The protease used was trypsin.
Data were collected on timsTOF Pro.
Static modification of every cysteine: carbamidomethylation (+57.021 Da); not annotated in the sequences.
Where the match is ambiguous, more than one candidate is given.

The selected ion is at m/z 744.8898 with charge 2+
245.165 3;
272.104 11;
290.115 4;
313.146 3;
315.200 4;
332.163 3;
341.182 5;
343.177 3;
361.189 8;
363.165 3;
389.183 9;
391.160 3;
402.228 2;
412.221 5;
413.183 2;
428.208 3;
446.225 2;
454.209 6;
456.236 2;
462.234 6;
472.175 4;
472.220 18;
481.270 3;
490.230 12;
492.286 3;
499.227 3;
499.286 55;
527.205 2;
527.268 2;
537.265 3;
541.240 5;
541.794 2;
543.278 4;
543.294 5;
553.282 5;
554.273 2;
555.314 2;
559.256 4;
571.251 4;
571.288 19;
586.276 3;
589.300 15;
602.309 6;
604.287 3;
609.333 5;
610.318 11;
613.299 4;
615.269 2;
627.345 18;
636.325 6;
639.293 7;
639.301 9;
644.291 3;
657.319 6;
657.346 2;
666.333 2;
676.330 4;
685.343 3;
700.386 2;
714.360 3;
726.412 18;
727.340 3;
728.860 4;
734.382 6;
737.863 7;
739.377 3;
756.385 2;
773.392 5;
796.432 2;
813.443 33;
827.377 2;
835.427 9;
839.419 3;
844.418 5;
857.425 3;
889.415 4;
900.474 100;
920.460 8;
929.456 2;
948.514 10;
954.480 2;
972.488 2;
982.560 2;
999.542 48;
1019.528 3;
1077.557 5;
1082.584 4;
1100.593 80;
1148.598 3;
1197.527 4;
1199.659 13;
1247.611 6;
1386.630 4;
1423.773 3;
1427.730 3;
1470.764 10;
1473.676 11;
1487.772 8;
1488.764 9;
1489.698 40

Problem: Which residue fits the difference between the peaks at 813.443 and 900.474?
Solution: Subtraction gives 87.031, which matches the residue mass of serine (S) (87.032).

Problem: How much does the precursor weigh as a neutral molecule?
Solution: Multiplying (m/z − 1.00728) by 2 gives a neutral mass of 1487.765 Da.

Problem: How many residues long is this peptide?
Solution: It has 15 residues.

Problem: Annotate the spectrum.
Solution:
* 315.20 = y3
* 499.29 = y5
* 627.35 = y6
* 726.41 = y7
* 813.44 = y8
* 900.47 = y9
* 999.54 = y10
* 1100.59 = y11
* 1199.66 = y12
* 290.12 = b3
* 389.18 = b4
* 490.23 = b5
* 589.30 = b6
* 676.33 = b7
* 481.27 = y5-H2O
* 609.33 = y6-H2O
* 610.32 = y6-NH3
* 1082.58 = y11-H2O
* 541.79 = y11-H2O++
* 657.35 = y13-NH3++
* 272.10 = b3-H2O
* 472.22 = b5-H2O
* 571.29 = b6-H2O
* 844.42 = b9-H2O
* 361.19 = a4
* 462.23 = a5
* 1488.76 = p
* 332.16 = internal TMV

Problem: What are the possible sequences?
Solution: GTMVTVSSVQPSAPK (confidence 99%)

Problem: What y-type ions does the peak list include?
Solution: y3, y5, y6, y7, y8, y9, y10, y11 and y12.

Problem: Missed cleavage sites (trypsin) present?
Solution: Missed sites: 0.

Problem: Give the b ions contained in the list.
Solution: b3, b4, b5, b6 and b7.